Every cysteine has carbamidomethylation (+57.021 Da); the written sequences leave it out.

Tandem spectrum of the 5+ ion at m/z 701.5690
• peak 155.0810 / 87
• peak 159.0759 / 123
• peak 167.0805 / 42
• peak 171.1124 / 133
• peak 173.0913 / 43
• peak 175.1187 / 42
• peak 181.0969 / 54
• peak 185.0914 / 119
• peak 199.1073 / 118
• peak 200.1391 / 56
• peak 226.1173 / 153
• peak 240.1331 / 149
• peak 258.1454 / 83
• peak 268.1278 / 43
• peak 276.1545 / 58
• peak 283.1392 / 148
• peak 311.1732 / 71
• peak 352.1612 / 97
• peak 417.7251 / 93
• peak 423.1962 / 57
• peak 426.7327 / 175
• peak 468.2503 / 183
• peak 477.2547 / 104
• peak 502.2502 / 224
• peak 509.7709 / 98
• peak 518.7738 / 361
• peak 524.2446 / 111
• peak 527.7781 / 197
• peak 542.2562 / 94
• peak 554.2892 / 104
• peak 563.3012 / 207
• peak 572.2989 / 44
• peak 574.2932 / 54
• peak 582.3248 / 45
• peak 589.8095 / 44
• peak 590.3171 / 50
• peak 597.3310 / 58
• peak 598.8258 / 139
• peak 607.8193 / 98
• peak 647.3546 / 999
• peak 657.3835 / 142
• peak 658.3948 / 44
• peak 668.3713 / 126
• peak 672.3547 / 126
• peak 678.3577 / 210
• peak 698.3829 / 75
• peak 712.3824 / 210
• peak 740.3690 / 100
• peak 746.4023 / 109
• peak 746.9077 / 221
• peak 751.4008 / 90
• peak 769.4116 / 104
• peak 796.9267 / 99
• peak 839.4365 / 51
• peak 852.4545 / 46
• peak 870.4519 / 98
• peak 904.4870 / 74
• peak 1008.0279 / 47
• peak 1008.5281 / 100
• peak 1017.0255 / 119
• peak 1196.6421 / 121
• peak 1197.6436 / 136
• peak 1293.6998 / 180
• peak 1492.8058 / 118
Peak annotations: 155.0810 [internal PG], 159.0759 [b2], 167.0805 [internal PS-18], 171.1124 [internal AV], 173.0913 [internal AT], 181.0969 [internal TP-18], 185.0914 [internal PS], 199.1073 [internal TP], 200.1391 [internal AK], 226.1173 [internal APG], 240.1331 [internal PAA], 258.1454 [y2-18], 276.1545 [y2], 283.1392 [internal PGAG], 426.7327 [b10-18^2], 477.2547 [b11-18^2], 502.2502 [y4], 527.7781 [b12-18^2], 563.3012 [b13-18^2], 572.2989 [b13^2], 582.3248 [internal PPSATK], 590.3171 [y11-17^2], 597.3310 [b7], 598.8258 [y11^2], 607.8193 [b14^2], 647.3546 [y12^2], 668.3713 [b8], 678.3577 [y21^3], 712.3824 [y6], 746.4023 [y14^2], 751.4008 [b9-18], 769.4116 [b9], 796.9267 [y15^2], 852.4545 [b10-18], 870.4519 [b10], 1008.0279 [y21-18^2], 1008.5281 [y21-17^2], 1017.0255 [y21^2], 1196.6421 [y11], 1197.6436 [y11 isotope], 1293.6998 [y12]
Best candidate: SAAKPAAATTTTAAVSAPGAGSATPTPPSATKPLPEEK - highly likely
Precursor error: -2.0 ppm | Intensity explained: 70% | Protein's organism: Ruegeria pomeroyi | Measured neutral mass: 3502.809 Da

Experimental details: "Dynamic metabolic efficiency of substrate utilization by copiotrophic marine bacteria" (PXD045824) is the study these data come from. The study's record names Alteromonas macleodii and Ruegeria pomeroyi DSS-3. Sample details: strain: DSS-3; material: cells; medium: acetate. Cleaved with trypsin. Instrument = Orbitrap Fusion.